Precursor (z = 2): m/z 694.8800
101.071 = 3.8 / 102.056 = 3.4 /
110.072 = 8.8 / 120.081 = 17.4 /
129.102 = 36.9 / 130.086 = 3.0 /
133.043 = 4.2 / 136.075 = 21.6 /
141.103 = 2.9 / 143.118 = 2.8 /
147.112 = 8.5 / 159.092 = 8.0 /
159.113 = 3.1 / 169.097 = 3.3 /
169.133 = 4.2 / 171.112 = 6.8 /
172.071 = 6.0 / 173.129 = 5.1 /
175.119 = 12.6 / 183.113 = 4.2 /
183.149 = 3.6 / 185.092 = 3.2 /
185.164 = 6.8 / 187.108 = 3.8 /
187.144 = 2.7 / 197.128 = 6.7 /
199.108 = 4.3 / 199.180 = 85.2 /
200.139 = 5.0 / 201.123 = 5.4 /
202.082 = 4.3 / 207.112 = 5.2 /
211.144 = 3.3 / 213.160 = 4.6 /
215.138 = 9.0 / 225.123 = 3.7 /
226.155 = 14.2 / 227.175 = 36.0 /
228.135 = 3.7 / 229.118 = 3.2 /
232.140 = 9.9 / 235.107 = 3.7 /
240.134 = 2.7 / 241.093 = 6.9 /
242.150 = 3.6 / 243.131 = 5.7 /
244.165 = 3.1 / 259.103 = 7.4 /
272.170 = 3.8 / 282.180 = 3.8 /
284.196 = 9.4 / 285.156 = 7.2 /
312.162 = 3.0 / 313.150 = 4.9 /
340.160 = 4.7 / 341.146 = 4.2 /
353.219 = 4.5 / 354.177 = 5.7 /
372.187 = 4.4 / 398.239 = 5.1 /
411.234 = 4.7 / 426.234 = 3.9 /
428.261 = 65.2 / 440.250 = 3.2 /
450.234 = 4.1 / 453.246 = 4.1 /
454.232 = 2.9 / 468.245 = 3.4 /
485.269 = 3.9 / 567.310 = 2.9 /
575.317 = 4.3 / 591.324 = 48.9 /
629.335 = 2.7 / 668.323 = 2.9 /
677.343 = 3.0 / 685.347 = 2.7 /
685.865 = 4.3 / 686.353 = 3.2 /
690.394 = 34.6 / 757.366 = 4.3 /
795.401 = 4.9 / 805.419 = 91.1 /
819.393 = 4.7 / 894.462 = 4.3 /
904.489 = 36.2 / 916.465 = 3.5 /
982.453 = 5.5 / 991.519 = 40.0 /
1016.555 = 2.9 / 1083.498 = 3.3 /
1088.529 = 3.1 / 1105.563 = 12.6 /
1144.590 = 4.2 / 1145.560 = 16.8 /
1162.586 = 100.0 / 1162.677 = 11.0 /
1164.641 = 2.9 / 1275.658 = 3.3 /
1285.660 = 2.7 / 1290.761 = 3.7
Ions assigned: {"y1+": 175.119, "y2+": 232.140, "y4+": 428.261, "y5+": 591.324, "y6+": 690.394, "y7+": 805.419, "y8+": 904.489, "y9+": 991.519, "y10+": 1105.563, "y11+": 1162.586, "y12+": 1275.658, "b2+": 227.175, "b3+": 284.196, "b4+": 398.239, "b5+": 485.269, "y4-NH3+": 411.234, "y10-NH3+": 1088.529, "y11-NH3+": 1145.560, "y12-H2O++": 629.335, "b5-NH3+": 468.245, "b6-NH3+": 567.310, "a2+": 199.180, "int LG-CO": 143.118, "int SV-CO": 159.113, "int SV-H2O": 169.097, "int PV-CO": 169.133, "int LG": 171.112, "int GN": 172.071, "int SV": 187.108, "int PV": 197.128, "int NS": 202.082, "int GNS-H2O": 241.093, "int GNS": 259.103, "int LGN": 285.156, "int LGNS": 372.187, "imm(Y)": 136.075}
Peptide candidates:
1. LLGNSVDVYPVGR [99%]
Mods: none | Calculated mass: 1387.7460 Da | Mass error: -0.4 ppm | Bond coverage: 11 of 12 | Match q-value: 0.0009 | Precursor neutral mass: 1387.745 Da | Order taken from the database: P10-V11

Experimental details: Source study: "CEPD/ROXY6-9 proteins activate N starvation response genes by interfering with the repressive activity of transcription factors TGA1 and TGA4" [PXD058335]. In terms of species, the sample is from Arabidopsis thaliana. Roots labeled with 150 µM biotin for 1 h; streptavidin bead enrichment of biotinylated proteins, SDS-PAGE in-gel trypsin digest, C18 StageTip cleanup; nanoLC-MS/MS on Q Exactive HF, DDA top10 HCD. Sample conditions: strain: Col-0; material: root; treatment: biotin 150 µM, 1 h; extract: streptavidin pull-down of biotinylated proteins. Digestion was done with trypsin. The peptides were measured on Q Exactive HF. These are deconvoluted peaks, so an ion of higher charge, the precursor included, can appear at its 1+ m/z.